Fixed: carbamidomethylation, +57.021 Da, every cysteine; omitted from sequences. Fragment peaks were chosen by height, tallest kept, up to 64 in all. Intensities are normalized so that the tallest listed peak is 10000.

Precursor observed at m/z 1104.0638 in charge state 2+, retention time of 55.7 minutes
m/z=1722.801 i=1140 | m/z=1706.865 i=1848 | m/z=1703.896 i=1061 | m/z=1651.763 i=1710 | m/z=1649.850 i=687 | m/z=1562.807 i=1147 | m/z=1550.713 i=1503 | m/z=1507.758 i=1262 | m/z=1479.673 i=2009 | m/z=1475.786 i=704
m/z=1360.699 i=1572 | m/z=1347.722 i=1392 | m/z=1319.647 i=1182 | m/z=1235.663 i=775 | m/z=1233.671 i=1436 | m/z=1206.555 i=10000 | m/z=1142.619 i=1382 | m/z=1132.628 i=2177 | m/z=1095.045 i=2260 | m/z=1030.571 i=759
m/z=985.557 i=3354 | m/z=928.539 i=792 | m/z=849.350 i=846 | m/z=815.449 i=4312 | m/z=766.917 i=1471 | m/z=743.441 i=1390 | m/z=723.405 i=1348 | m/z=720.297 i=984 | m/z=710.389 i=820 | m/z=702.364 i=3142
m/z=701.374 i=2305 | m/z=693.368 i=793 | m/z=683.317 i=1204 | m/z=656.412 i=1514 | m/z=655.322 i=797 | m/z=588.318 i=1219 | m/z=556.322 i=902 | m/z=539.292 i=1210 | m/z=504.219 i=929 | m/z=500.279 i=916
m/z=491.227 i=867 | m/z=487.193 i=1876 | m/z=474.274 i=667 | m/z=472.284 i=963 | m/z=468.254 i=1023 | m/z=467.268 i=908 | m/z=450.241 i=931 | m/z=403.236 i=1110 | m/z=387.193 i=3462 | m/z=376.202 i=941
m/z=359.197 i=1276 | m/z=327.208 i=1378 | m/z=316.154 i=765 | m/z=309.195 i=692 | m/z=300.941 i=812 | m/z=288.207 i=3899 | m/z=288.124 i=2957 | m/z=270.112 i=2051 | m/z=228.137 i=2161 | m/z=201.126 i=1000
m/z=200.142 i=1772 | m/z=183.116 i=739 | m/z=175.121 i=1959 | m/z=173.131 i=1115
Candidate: QLDM[Oxidation]PVFSMGDQVSPVEIAK, 0.90
Modified residues: oxidation on M4
Chemical formula: C96H155N23O32S2
Theoretical neutral mass: 2206.0650 Da
Bond coverage: 6 of 19
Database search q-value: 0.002
Organism: Brochothrix thermosphacta
Peaks accounted for:
656.412 y6
743.441 y7
1142.619 y11
1360.699 y13
1507.758 y14
1703.896 y16
504.219 b4
200.142 y2-H2O
201.126 y2-NH3
487.193 b4-NH3
683.317 b6-NH3
1095.045 parent-H2O^2
Likely also present: QVVSAATACIPFLENDDSNR/2 at m/z 1104.04, with y1 175.121, b2 228.137, b3 327.208, y3 376.202, y4 491.227, y6 720.297, y7 849.350, y10 1206.555, y11 1319.647, y12 1479.673, y13 1550.713, y14 1651.763, y15 1722.801

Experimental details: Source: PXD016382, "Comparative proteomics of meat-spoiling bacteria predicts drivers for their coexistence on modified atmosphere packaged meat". Conditions of this sample: material: bacterial cells; medium: meat simulation medium; time: exponential growth phase. For digestion, trypsin was used. Setup: Q Exactive HF-X, HCD.